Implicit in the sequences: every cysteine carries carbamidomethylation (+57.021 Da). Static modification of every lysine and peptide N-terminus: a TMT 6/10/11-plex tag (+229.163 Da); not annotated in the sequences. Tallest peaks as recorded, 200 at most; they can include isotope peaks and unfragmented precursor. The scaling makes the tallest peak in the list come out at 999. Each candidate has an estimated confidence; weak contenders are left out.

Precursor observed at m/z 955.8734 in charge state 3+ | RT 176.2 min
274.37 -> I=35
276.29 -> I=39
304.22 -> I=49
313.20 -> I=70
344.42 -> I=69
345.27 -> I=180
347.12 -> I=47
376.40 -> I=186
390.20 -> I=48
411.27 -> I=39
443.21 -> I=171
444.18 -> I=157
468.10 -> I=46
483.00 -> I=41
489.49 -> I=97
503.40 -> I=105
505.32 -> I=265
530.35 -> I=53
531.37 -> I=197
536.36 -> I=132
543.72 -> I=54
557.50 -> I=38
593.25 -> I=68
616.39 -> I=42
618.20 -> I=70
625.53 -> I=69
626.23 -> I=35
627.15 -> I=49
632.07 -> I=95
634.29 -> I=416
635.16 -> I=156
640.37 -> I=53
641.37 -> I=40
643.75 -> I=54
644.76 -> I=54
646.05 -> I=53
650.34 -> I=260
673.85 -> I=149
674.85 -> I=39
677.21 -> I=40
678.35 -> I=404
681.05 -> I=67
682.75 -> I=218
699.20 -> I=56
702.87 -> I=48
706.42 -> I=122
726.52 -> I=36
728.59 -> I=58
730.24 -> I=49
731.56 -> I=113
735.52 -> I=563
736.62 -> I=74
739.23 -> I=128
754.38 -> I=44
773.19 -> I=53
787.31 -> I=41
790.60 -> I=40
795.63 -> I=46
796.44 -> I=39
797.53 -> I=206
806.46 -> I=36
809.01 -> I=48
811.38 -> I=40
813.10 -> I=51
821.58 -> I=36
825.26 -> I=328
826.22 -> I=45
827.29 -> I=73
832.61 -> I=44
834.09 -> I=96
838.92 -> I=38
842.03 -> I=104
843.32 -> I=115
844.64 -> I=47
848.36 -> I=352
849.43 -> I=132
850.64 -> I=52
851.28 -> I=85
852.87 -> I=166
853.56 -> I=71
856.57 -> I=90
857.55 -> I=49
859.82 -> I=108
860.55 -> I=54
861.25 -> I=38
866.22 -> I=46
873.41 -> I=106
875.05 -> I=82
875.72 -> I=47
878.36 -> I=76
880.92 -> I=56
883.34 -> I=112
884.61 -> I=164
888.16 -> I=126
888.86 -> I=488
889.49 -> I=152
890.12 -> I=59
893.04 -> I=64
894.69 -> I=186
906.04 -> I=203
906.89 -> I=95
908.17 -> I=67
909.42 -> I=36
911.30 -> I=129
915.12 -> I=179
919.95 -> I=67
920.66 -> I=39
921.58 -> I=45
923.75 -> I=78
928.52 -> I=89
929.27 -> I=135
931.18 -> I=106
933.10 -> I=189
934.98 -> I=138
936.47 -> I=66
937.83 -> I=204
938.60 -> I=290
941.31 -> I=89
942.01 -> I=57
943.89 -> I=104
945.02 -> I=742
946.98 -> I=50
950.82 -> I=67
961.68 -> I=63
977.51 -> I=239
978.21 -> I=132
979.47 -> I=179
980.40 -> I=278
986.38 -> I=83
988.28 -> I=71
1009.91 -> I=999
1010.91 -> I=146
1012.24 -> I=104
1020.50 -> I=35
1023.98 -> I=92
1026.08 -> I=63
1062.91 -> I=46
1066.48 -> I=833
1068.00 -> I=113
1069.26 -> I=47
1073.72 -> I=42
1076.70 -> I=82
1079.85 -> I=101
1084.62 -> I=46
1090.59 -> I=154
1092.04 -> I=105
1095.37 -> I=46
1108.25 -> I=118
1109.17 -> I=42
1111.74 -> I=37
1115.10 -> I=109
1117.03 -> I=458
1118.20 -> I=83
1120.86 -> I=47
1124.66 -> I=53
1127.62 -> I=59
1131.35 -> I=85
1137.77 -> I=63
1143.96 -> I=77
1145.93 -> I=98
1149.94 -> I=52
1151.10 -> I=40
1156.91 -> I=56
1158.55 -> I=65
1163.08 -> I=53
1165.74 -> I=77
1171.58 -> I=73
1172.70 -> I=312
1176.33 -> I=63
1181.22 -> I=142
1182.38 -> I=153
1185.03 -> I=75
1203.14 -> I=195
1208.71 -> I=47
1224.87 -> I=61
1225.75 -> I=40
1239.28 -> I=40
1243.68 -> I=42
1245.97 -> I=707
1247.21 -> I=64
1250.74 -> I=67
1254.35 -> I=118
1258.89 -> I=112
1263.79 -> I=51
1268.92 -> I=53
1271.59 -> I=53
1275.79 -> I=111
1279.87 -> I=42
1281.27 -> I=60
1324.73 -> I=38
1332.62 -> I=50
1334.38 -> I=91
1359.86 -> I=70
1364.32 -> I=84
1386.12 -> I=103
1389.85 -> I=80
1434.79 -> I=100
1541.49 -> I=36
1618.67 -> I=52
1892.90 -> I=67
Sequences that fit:
- LLHSDALPWTILDAIELTEEK (prob. 99%)
Elemental formula: C126[13C]8H215N27[15N]2O39
Calculated mass: 2864.5941 Da
Protein: Long chain acyl-CoA synthetase 7 (PAPYR_4193, A0ABQ8UP42)
Position in protein: 91-111
Species: Paratrimastix pyriformis
Neutral mass: 2864.598 Da
Termini: one end was not made by the enzyme
Residues the ladder does not order: L2-H3, S4-L7, L12-D13
Peak assignments: y1 = 376.40, y2 = 505.32, y3 = 634.29, y4 = 735.52, y5 = 848.36, y6 = 977.51, y6²⁺ = 489.49, y7 = 1090.59, y10 = 1389.85, y14²⁺ = 943.89, y20³⁺ = 842.03, b3 = 593.25, b7 = 979.47, b8 = 1076.70, b9²⁺ = 632.07, b10²⁺ = 682.75, b11²⁺ = 739.23, b13²⁺ = 852.87, b14²⁺ = 888.86, b15²⁺ = 945.02, b16²⁺ = 1009.91, b17²⁺ = 1066.48, b18²⁺ = 1117.03, b19²⁺ = 1181.22, b20²⁺ = 1245.97, y3 isotope = 635.16, y4 isotope = 736.62, y5 isotope = 849.43

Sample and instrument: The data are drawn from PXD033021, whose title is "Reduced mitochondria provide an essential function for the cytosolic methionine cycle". Derived from Paratrimastix pyriformis. Sample conditions: material: cells; tmt channels: differential centrifugation subcellular fractions (LOPIT). The protease used was trypsin. Mass spectrometer Orbitrap Fusion, fragmentation CID. MS2 resolution: low (0.5 m/z tolerance).